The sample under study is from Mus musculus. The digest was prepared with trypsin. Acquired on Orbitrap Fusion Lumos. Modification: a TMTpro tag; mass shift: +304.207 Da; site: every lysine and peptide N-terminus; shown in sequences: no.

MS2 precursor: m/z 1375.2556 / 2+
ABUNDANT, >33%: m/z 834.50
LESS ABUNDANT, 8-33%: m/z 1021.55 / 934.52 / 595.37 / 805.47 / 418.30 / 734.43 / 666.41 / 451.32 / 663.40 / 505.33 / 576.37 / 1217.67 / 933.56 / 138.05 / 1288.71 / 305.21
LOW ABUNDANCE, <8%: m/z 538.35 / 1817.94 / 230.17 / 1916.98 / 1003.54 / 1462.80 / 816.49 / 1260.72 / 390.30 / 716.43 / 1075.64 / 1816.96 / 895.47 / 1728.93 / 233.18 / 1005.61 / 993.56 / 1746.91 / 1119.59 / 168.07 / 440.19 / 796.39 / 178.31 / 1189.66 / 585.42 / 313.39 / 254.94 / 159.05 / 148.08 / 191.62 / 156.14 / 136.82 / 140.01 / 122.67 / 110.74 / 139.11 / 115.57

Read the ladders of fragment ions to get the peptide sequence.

Neutral mass 2748.497 Da (precursor m/z 1375.2556, 2+).

y ladder as read from the C-terminus, with water plus a proton (19.018) as the base:
y1 451.32: +432.30 = K(+304.21)
y2 538.35: +87.03 = S
y3 595.37: +57.02 = G
y4 666.41: +71.04 = A
y6 834.50: +168.09 = perhaps A + P (order unknown)
y7 933.56: +99.06 = V
y9 1075.64: +142.08 = maybe A + A
y(n) 1260.72: +185.08 = perhaps A + N, or G + Q (order unknown)
Remaining mass between the last y ion and MH+: 1488.78 = an unresolved gap

b ions: N-terminus first, starting mass one proton (1.007):
b1 418.30: +417.29 = L/I with the terminal +304.21
b2 505.33: +87.03 = S
b3 576.37: +71.04 = A
b4 663.40: +87.03 = S
b5 734.43: +71.03 = A
b6 805.47: +71.04 = A
b7 934.52: +129.05 = E
b8 1021.55: +87.03 = S
b10 1217.67: +196.12 = perhaps P + V (order unknown)
b11 1288.71: +71.04 = A

Between the cleavages of b 1288.71 and y 1260.72, by the precursor mass: 201.08 = perhaps N + S (order unknown)

Reading, N- to C-terminus: LSASAAES{196.12}A{201.08}{185.08}{142.08}V{168.09}AGSK (unresolved stretches are given as masses). L = Leu or Ile.

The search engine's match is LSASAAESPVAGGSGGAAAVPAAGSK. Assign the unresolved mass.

196.12 = PV (calculated 196.121)
201.08 = GGS (calculated 201.075)
185.08 = GGA (calculated 185.080)
142.08 = AA (calculated 142.074)
168.09 = PA (calculated 168.090)
The peptide's calculated mass is 2748.490 Da.

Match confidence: 0.99
Annotated peaks:
305.21 → intact tag
390.30 → a1
418.30 → b1
451.32 → y1
505.33 → b2
538.35 → y2
576.37 → b3
595.37 → y3
663.40 → b4
666.41 → y4
716.43 → b5-H2O
734.43 → b5
805.47 → b6
816.49 → y6-H2O
834.50 → y6
933.56 → y7
934.52 → b7
1003.54 → b8-H2O
1021.55 → b8
1075.64 → y9
1217.67 → b10
1260.72 → y12
1288.71 → b11